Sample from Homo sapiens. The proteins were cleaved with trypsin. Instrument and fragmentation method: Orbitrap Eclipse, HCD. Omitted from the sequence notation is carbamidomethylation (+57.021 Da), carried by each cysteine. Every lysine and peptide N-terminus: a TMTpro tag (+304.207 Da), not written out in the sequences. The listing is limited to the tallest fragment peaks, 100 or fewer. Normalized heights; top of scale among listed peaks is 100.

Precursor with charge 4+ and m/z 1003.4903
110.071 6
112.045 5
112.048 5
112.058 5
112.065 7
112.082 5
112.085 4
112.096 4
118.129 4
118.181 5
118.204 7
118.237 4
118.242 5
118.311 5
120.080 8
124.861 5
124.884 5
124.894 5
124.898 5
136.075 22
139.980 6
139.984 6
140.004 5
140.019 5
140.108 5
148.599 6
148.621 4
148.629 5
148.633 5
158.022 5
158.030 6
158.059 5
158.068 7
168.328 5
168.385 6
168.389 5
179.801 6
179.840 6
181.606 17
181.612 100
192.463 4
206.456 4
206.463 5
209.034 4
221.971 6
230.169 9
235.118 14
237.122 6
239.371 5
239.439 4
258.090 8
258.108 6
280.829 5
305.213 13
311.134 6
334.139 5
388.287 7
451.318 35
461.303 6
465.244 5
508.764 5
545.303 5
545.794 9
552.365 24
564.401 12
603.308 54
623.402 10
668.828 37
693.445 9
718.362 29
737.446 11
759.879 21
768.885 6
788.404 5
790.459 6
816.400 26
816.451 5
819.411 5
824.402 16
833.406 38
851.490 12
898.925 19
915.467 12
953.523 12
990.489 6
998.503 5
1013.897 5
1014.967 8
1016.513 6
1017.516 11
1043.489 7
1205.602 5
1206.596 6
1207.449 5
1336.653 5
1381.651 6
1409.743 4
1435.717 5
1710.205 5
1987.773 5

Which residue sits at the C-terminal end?
Lysine [K].

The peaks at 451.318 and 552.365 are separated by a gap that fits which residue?
Difference 101.047, in line with threonine (T) (residue mass 101.048).

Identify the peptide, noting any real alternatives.
1) GVVTEYHDMVTEMYSGPCVAMEIQQNNATK: 90%

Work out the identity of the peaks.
[(110.07, "H immonium"), (136.08, "Y immonium"), (258.09, "internal-PC"), (305.21, "cleaved tag"), (451.32, "y1"), (461.30, "b2"), (545.30, "y7-H2O²⁺"), (545.79, "b7²⁺"), (552.37, "y2"), (603.31, "b8²⁺"), (623.40, "y3"), (668.83, "b9²⁺"), (718.36, "b10²⁺"), (737.45, "y4"), (759.88, "b11-H2O²⁺"), (768.89, "b11²⁺"), (790.46, "b5"), (824.40, "b12-H2O²⁺"), (833.41, "b12²⁺"), (851.49, "y5"), (898.93, "b13²⁺"), (953.52, "b6"), (1014.97, "b15-H2O²⁺"), (1205.60, "b8"), (1206.60, "b8 isotope"), (1336.65, "b9"), (1435.72, "b10")]

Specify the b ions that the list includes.
b2, b5, b6, b7, b8, b9, b10, b11, b12 and b13.